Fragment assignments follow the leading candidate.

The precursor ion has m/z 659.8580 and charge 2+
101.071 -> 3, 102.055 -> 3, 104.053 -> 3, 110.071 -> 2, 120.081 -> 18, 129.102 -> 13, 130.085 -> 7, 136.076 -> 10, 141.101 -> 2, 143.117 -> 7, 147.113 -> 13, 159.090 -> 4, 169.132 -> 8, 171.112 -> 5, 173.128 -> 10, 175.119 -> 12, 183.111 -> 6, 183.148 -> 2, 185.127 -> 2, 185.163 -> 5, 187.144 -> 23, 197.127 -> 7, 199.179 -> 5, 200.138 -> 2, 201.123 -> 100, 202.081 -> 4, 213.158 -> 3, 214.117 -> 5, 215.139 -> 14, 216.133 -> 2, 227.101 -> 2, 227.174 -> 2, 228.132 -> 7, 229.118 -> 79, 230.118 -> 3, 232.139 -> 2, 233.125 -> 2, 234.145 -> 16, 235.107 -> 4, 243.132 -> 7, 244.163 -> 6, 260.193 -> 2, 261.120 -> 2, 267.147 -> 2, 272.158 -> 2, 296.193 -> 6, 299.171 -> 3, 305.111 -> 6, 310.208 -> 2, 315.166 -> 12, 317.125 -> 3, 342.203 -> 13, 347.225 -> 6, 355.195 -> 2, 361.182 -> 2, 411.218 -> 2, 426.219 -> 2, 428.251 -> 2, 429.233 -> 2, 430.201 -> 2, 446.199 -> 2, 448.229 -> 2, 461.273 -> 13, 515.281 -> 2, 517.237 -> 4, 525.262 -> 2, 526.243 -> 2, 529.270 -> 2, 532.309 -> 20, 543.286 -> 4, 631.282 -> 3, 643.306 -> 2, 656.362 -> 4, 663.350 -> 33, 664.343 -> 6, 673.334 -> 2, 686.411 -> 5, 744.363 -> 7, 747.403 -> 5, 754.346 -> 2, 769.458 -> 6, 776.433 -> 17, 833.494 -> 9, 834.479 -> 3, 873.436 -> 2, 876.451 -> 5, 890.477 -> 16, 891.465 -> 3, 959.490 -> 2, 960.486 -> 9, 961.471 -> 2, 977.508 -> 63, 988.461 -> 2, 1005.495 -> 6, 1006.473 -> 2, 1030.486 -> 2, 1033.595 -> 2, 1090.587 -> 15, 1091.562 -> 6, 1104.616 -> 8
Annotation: {"M immonium": 104.053, "y1-H2O": 129.102, "y1-NH3": 130.085, "y1": 147.113, "int(LI-CO)": 199.179, "int(NL-CO)": 200.138, "a2": 201.123, "int(SN)": 202.081, "y2-H2O": 216.133, "int(LI)": 227.174, "int(NL)": 228.132, "b2": 229.118, "y2": 234.145, "int(ANI)": 299.171, "int(ISN)": 315.166, "b3": 342.203, "y3": 347.225, "int(LISN)": 428.251, "b4": 429.233, "y4": 461.273, "y5-NH3": 515.281, "b5-H2O": 525.262, "y5": 532.309, "b6": 656.362, "y6": 663.350, "y7": 776.433, "y8": 890.477, "y9-H2O": 959.490, "y9-NH3": 960.486, "y9": 977.508, "y10": 1090.587}
Ranked matches:
1. DLISNLMANISK [0.99]
Modified residues: none
Mass error: +3.9 ppm
Matched intensity: 61%
Bond coverage: 10 of 11
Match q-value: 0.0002

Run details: Sample source (organism): Psylliodes chrysocephalus. Experimental condition: material: whole body, adult females (pool of 4). Digestion enzyme: trypsin. Peptides were fragmented with HCD and the spectra were recorded on Q Exactive.